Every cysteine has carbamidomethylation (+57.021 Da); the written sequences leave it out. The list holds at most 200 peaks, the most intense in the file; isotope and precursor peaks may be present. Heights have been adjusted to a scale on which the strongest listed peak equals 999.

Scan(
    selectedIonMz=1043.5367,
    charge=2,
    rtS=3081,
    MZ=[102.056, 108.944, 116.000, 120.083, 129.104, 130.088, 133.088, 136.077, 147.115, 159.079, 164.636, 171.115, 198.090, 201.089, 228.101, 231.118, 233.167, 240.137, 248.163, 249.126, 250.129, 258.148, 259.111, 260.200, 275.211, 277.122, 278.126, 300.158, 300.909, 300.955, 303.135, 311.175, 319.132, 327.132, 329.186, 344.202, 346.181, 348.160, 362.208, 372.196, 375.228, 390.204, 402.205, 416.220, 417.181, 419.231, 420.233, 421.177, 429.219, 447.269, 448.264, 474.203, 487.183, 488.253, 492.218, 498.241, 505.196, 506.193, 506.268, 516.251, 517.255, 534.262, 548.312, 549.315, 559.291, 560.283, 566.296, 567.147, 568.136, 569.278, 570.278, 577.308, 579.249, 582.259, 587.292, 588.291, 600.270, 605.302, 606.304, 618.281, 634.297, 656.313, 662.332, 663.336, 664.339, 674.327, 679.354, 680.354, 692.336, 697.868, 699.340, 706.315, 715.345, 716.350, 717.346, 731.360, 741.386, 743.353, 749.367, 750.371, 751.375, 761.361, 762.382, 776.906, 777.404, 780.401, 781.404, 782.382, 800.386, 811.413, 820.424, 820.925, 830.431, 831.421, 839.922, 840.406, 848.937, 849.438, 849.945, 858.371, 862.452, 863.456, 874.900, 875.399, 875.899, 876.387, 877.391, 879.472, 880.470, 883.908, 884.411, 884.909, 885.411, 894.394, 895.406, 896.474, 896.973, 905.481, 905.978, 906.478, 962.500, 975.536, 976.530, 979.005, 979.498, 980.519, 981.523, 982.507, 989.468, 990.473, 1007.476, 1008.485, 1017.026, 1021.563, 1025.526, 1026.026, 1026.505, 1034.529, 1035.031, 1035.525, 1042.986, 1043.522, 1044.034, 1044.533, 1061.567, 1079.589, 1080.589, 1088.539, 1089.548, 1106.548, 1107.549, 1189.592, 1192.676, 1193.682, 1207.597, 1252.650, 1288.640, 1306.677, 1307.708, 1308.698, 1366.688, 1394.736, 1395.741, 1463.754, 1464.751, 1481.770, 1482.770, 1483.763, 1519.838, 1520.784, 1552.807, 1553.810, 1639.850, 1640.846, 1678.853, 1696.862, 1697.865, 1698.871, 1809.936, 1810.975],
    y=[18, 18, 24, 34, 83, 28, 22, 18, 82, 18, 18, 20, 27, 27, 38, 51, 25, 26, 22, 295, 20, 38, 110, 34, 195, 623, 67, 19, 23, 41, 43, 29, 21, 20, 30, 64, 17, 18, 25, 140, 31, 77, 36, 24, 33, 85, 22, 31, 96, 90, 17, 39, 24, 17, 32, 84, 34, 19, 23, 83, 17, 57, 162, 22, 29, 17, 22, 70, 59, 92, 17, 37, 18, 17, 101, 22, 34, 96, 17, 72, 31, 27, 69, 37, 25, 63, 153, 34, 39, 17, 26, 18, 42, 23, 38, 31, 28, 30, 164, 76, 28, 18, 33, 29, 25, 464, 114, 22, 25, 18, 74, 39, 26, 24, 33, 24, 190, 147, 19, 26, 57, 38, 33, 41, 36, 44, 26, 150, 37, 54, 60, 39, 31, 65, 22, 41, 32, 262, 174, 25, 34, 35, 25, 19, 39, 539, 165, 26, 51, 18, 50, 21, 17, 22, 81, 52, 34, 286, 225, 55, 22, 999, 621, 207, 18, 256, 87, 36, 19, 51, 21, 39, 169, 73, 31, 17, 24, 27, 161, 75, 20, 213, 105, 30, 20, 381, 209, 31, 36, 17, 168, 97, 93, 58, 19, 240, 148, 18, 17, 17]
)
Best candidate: EFIGSASSDLVTVTMTGDKK (prob. 0.99)
Mods: none; Formula: C89H148N22O33S; Monoisotopic mass: 2085.0300 Da; Precursor mass error: +13.8 ppm; Explained intensity: 66%; Cleavages seen: 17 of 19; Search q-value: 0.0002; Precursor neutral mass: 2085.059 Da; Order taken from the database: T16-D18
Fragment assignments: 277.122 (b2), 980.519 (y9), 780.401 (y7), 1481.770 (y14), 249.126 (a2), 1034.529 (precursor-H2O++), 905.481 (y18++), 1079.589 (y10), 1696.862 (y17), 1035.031 (precursor-H2O++ isotope), 1394.736 (y13), 1482.770 (y14 isotope), 275.211 (y2), 848.937 (y17++), 905.978 (y18++ isotope), 1192.676 (y11), 1552.807 (y15), 981.523 (y9 isotope), 548.312 (y5), 1307.708 (y12), 679.354 (y6), 879.472 (y8), 1697.865 (y17 isotope), 849.438 (y17++ isotope), 372.196 (b3-H2O), 781.404 (y7 isotope), 259.111 (b2-H2O), 1395.741 (y13 isotope), 587.292 (b6-H2O), 1553.810 (y15 isotope), 605.302 (b6), 429.219 (b4-H2O), 1639.850 (y16), 1080.589 (y10 isotope), 129.104 (y1-H2O), 516.251 (b5-H2O), 147.115 (y1), 390.204 (b3), 820.424 (y16++), 1193.682 (y11 isotope), 662.332 (y6-NH3), 278.126 (b2 isotope), 894.394 (b9), 674.327 (b7-H2O), 1640.846 (y16 isotope), 862.452 (y8-NH3), 534.262 (b5), 1035.525 (precursor-H2O++ 2nd isotope), 1106.548 (b11), 989.468 (b10-H2O), 1007.476 (b10), 876.387 (b9-H2O), 303.135 (int. GSAS), 896.474 (y18-H2O++), 979.498 (y19++ isotope), 1189.592 (b12-H2O), 820.925 (y16++ isotope), 692.336 (b7), 258.148 (int. IGS), 863.456 (y8-NH3 isotope), 663.336 (y6-NH3 isotope), 880.470 (y8 isotope), 577.308 (a6), 1088.539 (b11-H2O), 402.205 (int. TGDK), 680.354 (y6 isotope), 962.500 (y9-H2O), 120.083 (Imm-F), 839.922 (y17-H2O++), 896.973 (y18-H2O++ isotope), 1207.597 (b12), 1483.763 (y14 2nd isotope), 1463.754 (y14-H2O), 329.186 (int. IGSA), 776.906 (y15++), 130.088 (y1-NH3), 741.386 (y14++), 1306.677 (b13), 240.137 (int. IGS-H2O), 877.391 (b9-H2O isotope), 906.478 (y18++ 2nd isotope), 777.404 (y15++ isotope), 362.208 (a3), 664.339 (a7), 506.268 (a5), 549.315 (y5 isotope), 588.291 (b6-H2O isotope), 1008.485 (b10 isotope), 1107.549 (b11 isotope), 171.115 (int. IG), 250.129 (a2 isotope), 1464.751 (y14-H2O isotope), 1089.548 (b11-H2O isotope), 979.005 (y19++), 849.945 (y17++ 2nd isotope), 1698.871 (y17 2nd isotope), 102.056 (a1), 811.413 (y16-H2O++), 990.473 (b10-H2O isotope), 761.361 (b8-H2O), 159.079 (int. SA), 1809.936 (y18), 606.304 (b6 isotope), 697.868 (y13++), 517.255 (b5-H2O isotope)

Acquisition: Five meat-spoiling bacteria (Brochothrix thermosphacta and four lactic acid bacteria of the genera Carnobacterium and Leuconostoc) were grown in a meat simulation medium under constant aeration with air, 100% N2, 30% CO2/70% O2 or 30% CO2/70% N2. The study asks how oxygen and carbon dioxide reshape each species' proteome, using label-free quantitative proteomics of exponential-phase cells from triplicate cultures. The sample: material: bacterial cells; medium: meat simulation medium; time: exponential growth phase. Protein digestion was performed with trypsin. Spectra were acquired by HCD fragmentation; the instrument was Q Exactive HF-X.